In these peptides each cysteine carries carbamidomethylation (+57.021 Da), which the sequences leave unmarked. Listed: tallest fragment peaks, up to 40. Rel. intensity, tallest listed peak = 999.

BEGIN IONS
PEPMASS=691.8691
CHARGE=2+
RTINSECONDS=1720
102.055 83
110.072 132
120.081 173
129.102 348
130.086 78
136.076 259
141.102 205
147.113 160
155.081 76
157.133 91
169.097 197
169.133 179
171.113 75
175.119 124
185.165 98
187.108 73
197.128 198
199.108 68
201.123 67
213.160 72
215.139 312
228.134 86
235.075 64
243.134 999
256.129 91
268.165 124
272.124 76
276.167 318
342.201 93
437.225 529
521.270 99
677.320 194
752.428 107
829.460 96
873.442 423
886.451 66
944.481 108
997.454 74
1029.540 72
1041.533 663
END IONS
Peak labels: y1 +R at 175.12, y2 +T at 276.17, y6 at 677.32, y8 +PV at 873.44, y8^2 at 437.23, y9 +A at 944.48, y10 +P at 1041.53, y10^2 at 521.27, b2 +LE at 243.13, b3 +V at 342.20, a2 at 215.14, int PA-CO at 141.10, int PA at 169.10, int VP-CO at 169.13, int VA at 171.11, int VP at 197.13, int VPA at 268.17, immonium E at 102.06
Putative peptide: LEVPAPVATNDTR (0.99)
Calculated mass: 1381.7201 Da
Precursor mass error: +2.5 ppm
Cleavages seen: 7 of 12
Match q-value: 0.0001
Protein match: NurA domain-containing protein (COPRO5265_0608, B5Y866)
Position in protein: 306-318
Species: Coprothermobacter proteolyticus
Precursor neutral mass: 1381.724 Da
Order not fixed by the main ion series: L1-E2, P6-V7, A8-D11

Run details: The sample: organism: SEM1b microbial consortium (Ruminiclostridium thermocellum, Coprothermobacter proteolyticus, Methanothermobacter thermautotrophicus and others); material: cells from culture; medium: spruce cellulose medium; time: 23 h. Cleavage enzyme: trypsin. Mass spectrometer Q Exactive, fragmentation HCD.